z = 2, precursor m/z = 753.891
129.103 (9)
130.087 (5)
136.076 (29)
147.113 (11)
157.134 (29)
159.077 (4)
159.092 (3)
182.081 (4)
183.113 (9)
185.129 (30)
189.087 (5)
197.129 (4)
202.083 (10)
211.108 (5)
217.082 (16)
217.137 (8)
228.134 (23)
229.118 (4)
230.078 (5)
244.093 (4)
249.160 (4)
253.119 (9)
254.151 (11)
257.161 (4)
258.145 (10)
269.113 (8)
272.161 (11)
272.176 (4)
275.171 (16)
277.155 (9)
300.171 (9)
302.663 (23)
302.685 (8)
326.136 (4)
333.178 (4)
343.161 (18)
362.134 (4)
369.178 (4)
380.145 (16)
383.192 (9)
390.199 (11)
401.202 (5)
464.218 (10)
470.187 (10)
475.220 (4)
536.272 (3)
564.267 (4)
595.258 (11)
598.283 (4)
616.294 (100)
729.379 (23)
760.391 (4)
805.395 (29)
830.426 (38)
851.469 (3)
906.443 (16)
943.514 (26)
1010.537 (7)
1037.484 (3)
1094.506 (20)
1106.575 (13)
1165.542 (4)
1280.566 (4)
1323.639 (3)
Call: LASEYLTLPEDQK
Assignment confidence: 99%
Modifications: none
Chemical formula: C67H107N15O24
Calculated mass: 1505.7613 Da
Share of listed intensity explained: 63%
Precursor neutral mass: 1505.767 Da
Residues the ladder does not order: L1-A2, P9-E10
Ions assigned:
y1-H2O	129.10
y1-NH3	130.09
Imm-Y	136.08
y1	147.11
a2	157.13
int. AS	159.08
b2	185.13
int. SE-CO	189.09
int. SE	217.08
int. DQ	244.09
int. YL-CO	249.16
b3-H2O	254.15
y2-H2O	257.16
y2-NH3	258.15
b3	272.16
y2	275.17
int. YL	277.16
int. SEY-H2O	362.13
int. SEY	380.15
b4-H2O	383.19
y3	390.20
b4	401.20
int. PEDQ	470.19
a5	536.27
b5	564.27
y5-H2O	598.28
y5	616.29
y6	729.38
b7-H2O	760.39
y7	830.43
y8	943.51
y9	1106.58

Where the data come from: Faecal microbial cells extracted in phosphate/Tween buffer, SDS lysis with bead beating, acetone/methanol precipitation, LysC/trypsin digestion, C18 StageTips; EASY-nLC 1200 with 20 cm C18 column, 113 min gradient, Q Exactive HF top-12 DDA with HCD. Recorded for this sample: organism: mouse gut metagenome; material: faeces. Proteins were subjected to digestion with trypsin. For these measurements the instrument was Q Exactive HF and fragmentation was done by HCD.